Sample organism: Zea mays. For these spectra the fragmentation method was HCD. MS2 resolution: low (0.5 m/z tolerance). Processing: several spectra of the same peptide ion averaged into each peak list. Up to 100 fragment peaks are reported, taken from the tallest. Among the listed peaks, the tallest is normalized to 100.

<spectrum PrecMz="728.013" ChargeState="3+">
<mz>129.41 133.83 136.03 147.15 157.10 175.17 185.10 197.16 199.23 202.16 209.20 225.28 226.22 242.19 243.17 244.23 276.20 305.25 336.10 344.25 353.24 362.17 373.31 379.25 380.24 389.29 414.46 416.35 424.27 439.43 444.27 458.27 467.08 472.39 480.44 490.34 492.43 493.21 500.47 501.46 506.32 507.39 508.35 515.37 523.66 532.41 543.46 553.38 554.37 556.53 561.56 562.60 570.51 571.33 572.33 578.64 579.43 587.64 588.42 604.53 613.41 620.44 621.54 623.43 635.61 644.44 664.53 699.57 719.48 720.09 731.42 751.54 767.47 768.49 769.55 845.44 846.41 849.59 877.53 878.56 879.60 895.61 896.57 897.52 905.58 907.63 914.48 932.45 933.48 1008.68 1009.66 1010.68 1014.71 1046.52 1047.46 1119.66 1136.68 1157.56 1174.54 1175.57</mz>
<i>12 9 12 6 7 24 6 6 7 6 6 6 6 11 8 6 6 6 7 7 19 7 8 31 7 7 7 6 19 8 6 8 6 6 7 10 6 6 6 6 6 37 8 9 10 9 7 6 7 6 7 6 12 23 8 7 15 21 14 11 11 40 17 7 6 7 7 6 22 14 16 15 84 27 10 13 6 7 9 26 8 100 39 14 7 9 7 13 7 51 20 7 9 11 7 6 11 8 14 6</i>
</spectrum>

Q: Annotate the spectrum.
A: 175.17 -> y1 +R, 379.25 -> y3 +GF, 507.39 -> y4 +Q, 620.44 -> y5 +L, 767.47 -> y6 +F, 895.61 -> y7 +Q, 1008.68 -> y8 +L, 1136.68 -> y9 +Q, 353.24 -> b3 +TNH, 424.27 -> b4 +A, 571.33 -> b5 +F, 731.42 -> b6 +C[+57.0215], 845.44 -> b7 +N, 932.45 -> b8 +S, 1046.52 -> b9 +N, 523.66 -> b9++, 1174.54 -> b10 +Q, 644.44 -> b11++ +L, 305.25 -> y2-NH3, 490.34 -> y4-NH3, 877.53 -> y7-H2O, 878.56 -> y7-NH3, 1119.66 -> y9-NH3, 199.23 -> b2-NH3, 553.38 -> b5-H2O, 554.37 -> b5-NH3, 914.48 -> b8-H2O, 1157.56 -> b10-NH3, 380.24 -> y3 isotope, 508.35 -> y4 isotope, 572.33 -> b5 isotope, 621.54 -> y5 isotope, 768.49 -> y6 isotope, 846.41 -> b7 isotope, 879.60 -> y7-NH3 isotope, 896.57 -> y7 isotope, 933.48 -> b8 isotope, 1009.66 -> y8 isotope, 1047.46 -> b9 isotope, 1175.57 -> b10 isotope

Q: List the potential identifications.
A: TNHAFC[+57.0215]NSNQLQFLQGFR
ID confidence: 0.99

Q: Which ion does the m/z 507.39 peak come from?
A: You are looking at y4 at m/z 507.39, which corresponds to the last 4 residues (QGFR), charge 1+.

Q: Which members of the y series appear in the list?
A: y1, y3, y4, y5, y6, y7, y8 and y9.

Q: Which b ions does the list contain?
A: b3, b4, b5, b6, b7, b8, b9, b10 and b11.